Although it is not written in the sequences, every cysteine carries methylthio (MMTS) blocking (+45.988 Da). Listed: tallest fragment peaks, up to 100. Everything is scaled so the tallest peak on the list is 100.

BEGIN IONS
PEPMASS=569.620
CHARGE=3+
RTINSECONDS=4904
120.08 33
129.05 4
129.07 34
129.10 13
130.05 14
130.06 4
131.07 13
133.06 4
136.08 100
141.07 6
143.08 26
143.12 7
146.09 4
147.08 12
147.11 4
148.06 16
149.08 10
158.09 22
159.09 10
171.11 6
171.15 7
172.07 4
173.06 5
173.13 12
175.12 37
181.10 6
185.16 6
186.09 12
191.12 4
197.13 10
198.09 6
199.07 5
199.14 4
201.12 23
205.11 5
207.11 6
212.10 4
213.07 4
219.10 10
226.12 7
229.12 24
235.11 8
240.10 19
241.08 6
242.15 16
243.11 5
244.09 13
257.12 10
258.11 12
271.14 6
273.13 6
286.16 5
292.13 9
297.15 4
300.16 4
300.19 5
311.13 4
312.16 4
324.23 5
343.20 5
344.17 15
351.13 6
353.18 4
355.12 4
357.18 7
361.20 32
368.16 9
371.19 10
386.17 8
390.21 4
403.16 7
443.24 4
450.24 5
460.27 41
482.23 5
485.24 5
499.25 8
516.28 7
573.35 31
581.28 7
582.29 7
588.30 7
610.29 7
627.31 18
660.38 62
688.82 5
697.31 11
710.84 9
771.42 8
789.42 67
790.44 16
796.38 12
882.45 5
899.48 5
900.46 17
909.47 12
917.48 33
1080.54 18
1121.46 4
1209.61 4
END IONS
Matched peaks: imm(Y) = 136.08; b2 = 143.08; int(AV-CO) = 143.12; y1-NH3 = 158.09; imm(W) = 159.09; int(AV) = 171.11; int(SL-CO) = 173.13; y1 = 175.12; int(SL) = 201.12; int(VE) = 229.12; int(EQ-H2O) = 240.10; b3 = 242.15; int(QQ) = 257.12; int(EQ) = 258.11; int(VW) = 286.16; int(QY) = 292.13; int(AVE) = 300.16; int(SLV) = 300.19; a4 = 343.20; y2-NH3 = 344.17; b4-H2O = 353.18; int(VEQ) = 357.18; y2 = 361.20; int(EQQ-H2O) = 368.16; b4 = 371.19; int(EQQ) = 386.17; y3-NH3 = 443.24; y7-H2O²⁺ = 450.24; y3 = 460.27; int(VEQQ) = 485.24; b5 = 499.25; y4 = 573.35; b6-NH3 = 610.29; b6 = 627.31; y5 = 660.38; y6-H2O = 771.42; y6 = 789.42; y7-H2O = 899.48; y7-NH3 = 900.46; y7 = 917.48; y8 = 1080.54
First choice: AAVEQQYQESLVWR
Confidence: firm
Modifications: none
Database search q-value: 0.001

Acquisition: Sample: Marchantia polymorpha. Proteins were digested with trypsin. Setup: Orbitrap Exploris 480, HCD.